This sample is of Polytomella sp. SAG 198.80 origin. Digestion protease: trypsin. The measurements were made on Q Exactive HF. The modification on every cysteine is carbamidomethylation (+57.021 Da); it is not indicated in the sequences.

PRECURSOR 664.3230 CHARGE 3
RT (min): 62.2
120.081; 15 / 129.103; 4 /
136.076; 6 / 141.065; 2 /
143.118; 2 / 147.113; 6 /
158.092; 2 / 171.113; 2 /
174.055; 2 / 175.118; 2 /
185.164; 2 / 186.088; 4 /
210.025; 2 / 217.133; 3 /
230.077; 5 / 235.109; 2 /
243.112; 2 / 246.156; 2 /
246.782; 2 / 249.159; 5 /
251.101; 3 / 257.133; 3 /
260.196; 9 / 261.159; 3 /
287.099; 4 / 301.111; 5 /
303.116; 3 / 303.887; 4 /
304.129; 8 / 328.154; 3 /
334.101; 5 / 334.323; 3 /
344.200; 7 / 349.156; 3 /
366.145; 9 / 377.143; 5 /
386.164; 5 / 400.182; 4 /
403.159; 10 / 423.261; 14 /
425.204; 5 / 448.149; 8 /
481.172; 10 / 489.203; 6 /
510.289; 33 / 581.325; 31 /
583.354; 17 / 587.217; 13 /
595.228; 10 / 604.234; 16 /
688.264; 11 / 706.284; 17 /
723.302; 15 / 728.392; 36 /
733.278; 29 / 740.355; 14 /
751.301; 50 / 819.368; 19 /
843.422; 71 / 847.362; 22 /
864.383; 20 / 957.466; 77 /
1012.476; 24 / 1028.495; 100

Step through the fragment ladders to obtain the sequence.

With a charge of 3+, the precursor at m/z 664.3230 amounts to 1989.947 Da as a neutral molecule.

y ions read from the C-terminal end; the starting point is water plus a proton (19.018):
y1 147.113: +128.095 = K
y2 260.196: +113.083 = L/I
y3 423.261: +163.065 = Y
y4 510.289: +87.028 = S
y5 581.325: +71.036 = A
y6 728.392: +147.067 = F
y7 843.422: +115.030 = D
y8 957.466: +114.044 = N
y9 1028.495: +71.029 = A
Last y -> MH+ (whole peptide): 962.46 = residues not identified by this step

Here is the b series, read from the N-terminus and starting from a proton (1.007):
b ion 386.164: +385.157 = residues not identified by this step
b ion 604.234: +218.070 = possibly A + M(+15.99), or M + S (order not shown)
b ion 751.301: +147.067 = F
b ion 864.383: +113.082 = L/I

Between the cleavages of b 864.383 and y 1028.495, by the precursor mass: 99.08 = V

Combined: (385.157 Da)(218.070 Da)FLVANDFASYLK. These steps give only the mass of each gap. Read L as L or I.

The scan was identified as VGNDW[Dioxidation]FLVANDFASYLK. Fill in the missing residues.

Gap 385.157 -> VGND (385.160)
Gap 218.070 -> W[Dioxidation] (218.069)
The whole peptide comes to 1989.947 Da, against 1989.947 measured.

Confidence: 90%
Assigned peaks: 120.081 is immonium F, 129.103 is a2, 136.076 is immonium Y, 143.118 is internal VA-CO, 147.113 is y1, 158.092 is internal AN-CO, 171.113 is internal VA, 186.088 is internal AN, 230.077 is internal ND, 251.101 is internal SY, 260.196 is y2, 261.159 is internal FL, 287.099 is internal GND, 301.111 is internal AND, 334.101 is internal DW[Dioxidation], 366.145 is internal W[Dioxidation]F, 377.143 is internal NDF, 386.164 is b4, 400.182 is internal VAND, 423.261 is y3, 481.172 is internal DW[Dioxidation]F, 510.289 is y4, 581.325 is y5, 604.234 is b5, 723.302 is a6, 728.392 is y6, 751.301 is b6, 843.422 is y7, 847.362 is b7-NH3, 864.383 is b7, 957.466 is y8, 1028.495 is y9